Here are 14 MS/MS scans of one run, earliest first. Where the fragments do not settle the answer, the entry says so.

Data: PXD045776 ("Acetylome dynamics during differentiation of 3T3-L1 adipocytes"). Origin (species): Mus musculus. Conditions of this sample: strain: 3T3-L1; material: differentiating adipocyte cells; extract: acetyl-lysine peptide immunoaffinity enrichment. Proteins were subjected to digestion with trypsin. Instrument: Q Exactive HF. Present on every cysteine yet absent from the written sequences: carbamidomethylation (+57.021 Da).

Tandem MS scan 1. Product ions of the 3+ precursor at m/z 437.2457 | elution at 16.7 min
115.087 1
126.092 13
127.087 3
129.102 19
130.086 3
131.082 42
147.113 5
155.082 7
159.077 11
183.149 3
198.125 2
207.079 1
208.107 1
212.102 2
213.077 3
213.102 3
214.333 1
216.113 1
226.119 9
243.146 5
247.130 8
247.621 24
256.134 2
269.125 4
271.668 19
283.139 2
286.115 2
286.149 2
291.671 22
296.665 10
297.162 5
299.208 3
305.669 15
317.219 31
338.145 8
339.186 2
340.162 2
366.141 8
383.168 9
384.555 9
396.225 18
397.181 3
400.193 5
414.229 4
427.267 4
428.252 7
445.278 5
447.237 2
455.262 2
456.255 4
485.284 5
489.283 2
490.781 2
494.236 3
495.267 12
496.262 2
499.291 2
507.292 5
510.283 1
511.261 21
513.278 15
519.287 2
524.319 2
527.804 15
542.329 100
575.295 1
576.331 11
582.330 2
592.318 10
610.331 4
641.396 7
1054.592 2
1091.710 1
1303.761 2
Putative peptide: SAPGGGNKVPQK[Acetyl]K - confident, 99%
Cleavages seen: 8 of 12; Neutral mass: 1308.715 Da; Order taken from the database: S1-A2, G5-K8
Fragment matches: 126.09 immonium K(ac)-NH3, 127.09 internal PG-CO, 129.10 y1-H2O, 130.09 y1-NH3, 131.08 a2, 147.11 y1, 155.08 internal PG, 159.08 b2, 198.13 internal PQ-CO, 212.10 internal PGG, 226.12 internal PQ, 243.15 internal NK, 269.13 internal PGGG, 271.67 y4^2, 283.14 internal APGG, 286.12 internal GGGN, 299.21 y2-H2O, 317.22 y2, 383.17 internal PGGGN, 384.56 y11^3, 396.23 internal PQK[Acetyl], 427.27 y3-H2O, 428.25 y3-NH3, 445.28 y3, 490.78 y9-NH3^2, 499.29 y9^2, 511.26 internal PGGGNK, 519.29 y10-NH3^2, 524.32 y4-H2O, 527.80 y10^2, 542.33 y4, 576.33 y11^2, 641.40 y5, 1054.59 y10

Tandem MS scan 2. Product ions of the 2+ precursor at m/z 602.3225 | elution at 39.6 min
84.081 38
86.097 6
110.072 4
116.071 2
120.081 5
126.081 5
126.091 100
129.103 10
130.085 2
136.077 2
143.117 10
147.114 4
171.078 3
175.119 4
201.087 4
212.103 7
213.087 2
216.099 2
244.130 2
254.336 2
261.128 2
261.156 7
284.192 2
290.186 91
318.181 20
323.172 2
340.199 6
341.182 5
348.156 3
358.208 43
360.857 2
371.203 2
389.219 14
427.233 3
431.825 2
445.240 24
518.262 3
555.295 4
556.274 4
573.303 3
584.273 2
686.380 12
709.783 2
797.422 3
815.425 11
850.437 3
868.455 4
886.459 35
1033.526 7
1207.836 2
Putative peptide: K[Acetyl]FAELQSPNK - confident, 99%
Cleavages seen: 9 of 9; Neutral mass: 1202.630 Da; Order taken from the database: none
Fragment matches: 84.08 immonium K-NH3, 86.10 immonium L/I, 120.08 immonium F, 126.09 immonium K(ac)-NH3, 129.10 y1-H2O, 130.09 y1-NH3, 143.12 a1, 147.11 y1, 201.09 internal AE, 212.10 internal PN, 216.10 internal QS, 244.13 y2-NH3, 261.16 y2, 290.19 a2, 318.18 b2, 340.20 y3-H2O, 341.18 y3-NH3, 348.16 internal FAE, 358.21 y3, 371.20 b3-H2O, 389.22 b3, 427.23 y4-H2O, 445.24 y4, 518.26 b4, 555.30 y5-H2O, 556.27 y5-NH3, 573.30 y5, 686.38 y6, 797.42 y7-H2O, 815.43 y7, 868.46 y8-H2O, 886.46 y8, 1033.53 y9

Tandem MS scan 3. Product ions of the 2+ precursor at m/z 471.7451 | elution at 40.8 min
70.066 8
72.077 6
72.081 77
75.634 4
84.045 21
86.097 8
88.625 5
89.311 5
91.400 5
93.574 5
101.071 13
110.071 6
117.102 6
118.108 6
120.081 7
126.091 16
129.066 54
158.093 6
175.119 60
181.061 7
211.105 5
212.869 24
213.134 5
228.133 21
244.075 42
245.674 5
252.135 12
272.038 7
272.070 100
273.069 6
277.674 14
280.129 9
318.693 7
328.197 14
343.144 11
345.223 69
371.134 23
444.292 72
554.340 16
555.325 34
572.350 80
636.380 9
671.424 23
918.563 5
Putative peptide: [Gln->pyro-Glu]-QCVQVK[Acetyl]R - confident, 99%
Cleavages seen: 5 of 6; Neutral mass: 941.476 Da; Order taken from the database: Q1-C2
Fragment matches: 72.08 immonium V, 84.05 a1, 101.07 immonium Q, 126.09 immonium K(ac)-NH3, 158.09 y1-NH3, 175.12 y1, 228.13 internal VQ, 244.08 a2, 272.07 b2, 328.20 y2-NH3, 343.14 a3, 345.22 y2, 371.13 b3, 444.29 y3, 554.34 y4-H2O, 555.33 y4-NH3, 572.35 y4, 671.42 y5

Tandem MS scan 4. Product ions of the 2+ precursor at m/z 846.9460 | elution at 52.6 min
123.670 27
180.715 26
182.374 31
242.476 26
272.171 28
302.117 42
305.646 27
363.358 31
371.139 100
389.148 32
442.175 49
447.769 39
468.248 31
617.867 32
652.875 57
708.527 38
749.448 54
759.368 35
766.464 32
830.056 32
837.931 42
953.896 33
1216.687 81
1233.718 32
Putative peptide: [Acetyl]-MQSAPLEQPAK[Acetyl]RPR - probable, 90%
Cleavages seen: 6 of 13; Neutral mass: 1691.877 Da; Order taken from the database: M1-Q2, P5-E7, P9-R12, P13-R14
Fragment matches: 272.17 y2, 302.12 b2, 371.14 b3-H2O, 389.15 b3, 442.18 b4-H2O, 447.77 y7^2, 468.25 internal PLEQ, 652.88 y11^2, 749.45 y6-NH3, 766.46 y6, 837.93 precursor-H2O^2, 1216.69 y10-NH3, 1233.72 y10

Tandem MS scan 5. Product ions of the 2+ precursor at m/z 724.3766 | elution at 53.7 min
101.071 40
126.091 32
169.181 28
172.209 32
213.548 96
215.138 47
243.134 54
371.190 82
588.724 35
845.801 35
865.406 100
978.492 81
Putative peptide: LEQVLSSMK[Acetyl]ENK - probable, 85%; LEQVLSSMKENK[Acetyl] - unlikely, 5%
Cleavages seen: 4 of 11; Neutral mass: 1446.739 Da; Order taken from the database: L1-E2, S6-K12
Fragment matches (first sequence): 101.07 immonium Q, 126.09 immonium K(ac)-NH3, 215.14 a2, 243.13 b2, 371.19 b3, 865.41 y7, 978.49 y8

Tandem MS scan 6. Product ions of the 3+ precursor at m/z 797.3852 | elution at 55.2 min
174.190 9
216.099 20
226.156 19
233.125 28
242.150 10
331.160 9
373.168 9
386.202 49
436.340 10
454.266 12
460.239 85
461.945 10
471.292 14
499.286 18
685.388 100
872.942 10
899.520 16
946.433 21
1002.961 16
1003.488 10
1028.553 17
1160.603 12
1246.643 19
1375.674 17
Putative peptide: SGAK[Acetyl]LGSDGAEESMETLPKPSEK - probable, 90%
Cleavages seen: 9 of 22; Neutral mass: 2389.134 Da; Order taken from the database: S1-A3, G6-E11, S13-M14, T16-L17, P18-K19, P20-K23
Fragment matches: 216.10 b3, 226.16 internal PK, 242.15 internal AK[Acetyl], 373.17 internal LGSD, 386.20 b4, 460.24 y4, 471.29 a5, 499.29 b5, 685.39 y6, 899.52 y8, 946.43 y18^2, 1028.55 y9, 1246.64 y11, 1375.67 y12

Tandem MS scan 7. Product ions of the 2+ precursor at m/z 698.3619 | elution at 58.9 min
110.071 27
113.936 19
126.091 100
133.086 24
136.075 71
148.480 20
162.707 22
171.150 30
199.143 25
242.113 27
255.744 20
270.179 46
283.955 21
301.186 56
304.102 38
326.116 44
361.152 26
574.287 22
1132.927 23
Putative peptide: VK[Acetyl]FYIEGSEPGK - probable, 85%
Cleavages seen: 3 of 11; Neutral mass: 1394.709 Da; Order taken from the database: V1-K2, F3-E6, G7-E9, P10-K12
Fragment matches: 126.09 immonium K(ac)-NH3, 136.08 immonium Y, 270.18 b2, 301.19 y3, 574.29 y6

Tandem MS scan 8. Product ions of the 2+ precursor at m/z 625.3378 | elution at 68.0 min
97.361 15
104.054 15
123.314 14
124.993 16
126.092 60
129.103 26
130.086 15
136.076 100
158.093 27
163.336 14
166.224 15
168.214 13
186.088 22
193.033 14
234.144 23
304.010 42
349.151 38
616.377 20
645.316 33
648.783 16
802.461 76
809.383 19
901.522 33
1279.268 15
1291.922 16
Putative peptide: NAYVWTLK[Acetyl]GR - probable, 90%
Cleavages seen: 4 of 9; Neutral mass: 1248.661 Da; Order taken from the database: N1-A2, T6-R10
Fragment matches: 126.09 immonium K(ac)-NH3, 136.08 immonium Y, 158.09 a2, 186.09 b2, 349.15 b3, 616.38 y5, 802.46 y6, 901.52 y7

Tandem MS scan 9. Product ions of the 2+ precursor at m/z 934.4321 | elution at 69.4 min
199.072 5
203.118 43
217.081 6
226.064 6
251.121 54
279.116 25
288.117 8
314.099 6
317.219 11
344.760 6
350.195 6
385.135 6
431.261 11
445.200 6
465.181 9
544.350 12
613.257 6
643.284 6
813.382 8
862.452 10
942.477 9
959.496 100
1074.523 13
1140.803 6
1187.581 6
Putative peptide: FMADTDLDPGCTLNK[Acetyl]K - confident, 98%
Cleavages seen: 8 of 15; Neutral mass: 1866.850 Da; Order taken from the database: F1-M2, A3-D4, T5-L7, G10-T12, K15-K16
Fragment matches: 199.07 internal DT-H2O, 217.08 internal DT, 251.12 a2, 279.12 b2, 288.12 internal ADT, 317.22 y2, 431.26 y3, 465.18 b4, 544.35 y4, 643.28 internal PGCTLN, 862.45 y7, 942.48 y8-NH3, 959.50 y8, 1074.52 y9

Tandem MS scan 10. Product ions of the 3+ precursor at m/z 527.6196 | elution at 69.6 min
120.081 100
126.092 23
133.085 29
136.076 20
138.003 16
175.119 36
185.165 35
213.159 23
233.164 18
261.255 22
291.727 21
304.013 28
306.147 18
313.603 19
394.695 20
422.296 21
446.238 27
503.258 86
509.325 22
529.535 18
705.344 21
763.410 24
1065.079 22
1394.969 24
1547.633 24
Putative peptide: DKYK[Acetyl]QIFLGGVDR - possible, 45%; DK[Acetyl]YKQIFLGGVDR - possible, 40%
Neutral mass: 1579.837 Da
Fragment matches (first sequence): 120.08 immonium F, 126.09 immonium K(ac)-NH3, 136.08 immonium Y, 175.12 y1, 446.24 y4, 503.26 y5, 763.41 y7

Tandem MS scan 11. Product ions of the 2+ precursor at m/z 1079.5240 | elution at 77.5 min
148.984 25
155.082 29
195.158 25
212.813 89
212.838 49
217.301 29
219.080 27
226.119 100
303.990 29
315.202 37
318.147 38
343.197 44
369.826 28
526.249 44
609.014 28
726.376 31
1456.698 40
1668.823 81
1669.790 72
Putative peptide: ATAVM[Oxidation]PDGQFK[Acetyl]DISLSEYK - possible, 60%
Neutral mass: 2157.033 Da
Fragment matches: 155.08 b2-H2O, 226.12 b3-H2O, 315.20 a4, 318.15 internal AVM[Oxidation], 343.20 b4, 526.25 y4, 726.38 y6, 1668.82 y14

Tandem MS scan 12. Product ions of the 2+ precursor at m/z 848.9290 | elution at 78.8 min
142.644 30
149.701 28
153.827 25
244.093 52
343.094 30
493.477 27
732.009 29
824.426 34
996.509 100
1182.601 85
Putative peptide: NETGLSVTASSLFTGGR - probable, 90%
Cleavages seen: 4 of 16; Neutral mass: 1695.843 Da; Order taken from the database: N1-E2, T3-L5, S6-V7, T8-A9, S10-R17
Fragment matches: 244.09 b2, 824.43 y8, 996.51 y10, 1182.60 y12

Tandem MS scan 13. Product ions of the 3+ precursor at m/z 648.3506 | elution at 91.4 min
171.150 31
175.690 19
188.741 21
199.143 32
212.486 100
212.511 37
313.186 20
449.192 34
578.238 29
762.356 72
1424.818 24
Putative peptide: VVNISSLQGLK[Acetyl]ALENCR - probable, 90%
Cleavages seen: 5 of 16; Neutral mass: 1942.030 Da; Order taken from the database: I4-K11, A12-L13, N15-R17
Fragment matches: 171.15 a2, 199.14 b2, 313.19 b3, 449.19 y3, 578.24 y4, 762.36 y6

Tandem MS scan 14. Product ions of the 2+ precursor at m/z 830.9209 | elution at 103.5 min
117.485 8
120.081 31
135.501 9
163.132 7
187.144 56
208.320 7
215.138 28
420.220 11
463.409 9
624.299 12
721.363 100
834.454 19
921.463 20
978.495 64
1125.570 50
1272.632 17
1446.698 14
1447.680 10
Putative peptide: TLSSFFGSLPGFSSAR - confident, 99%
Cleavages seen: 9 of 15; Neutral mass: 1659.827 Da; Order taken from the database: T1-L2, G11-F12, S13-R16
Fragment matches: 120.08 immonium F, 187.14 a2, 215.14 b2, 420.22 y4, 624.30 y6, 721.36 y7, 834.45 y8, 921.46 y9, 978.50 y10, 1125.57 y11, 1272.63 y12, 1446.70 y14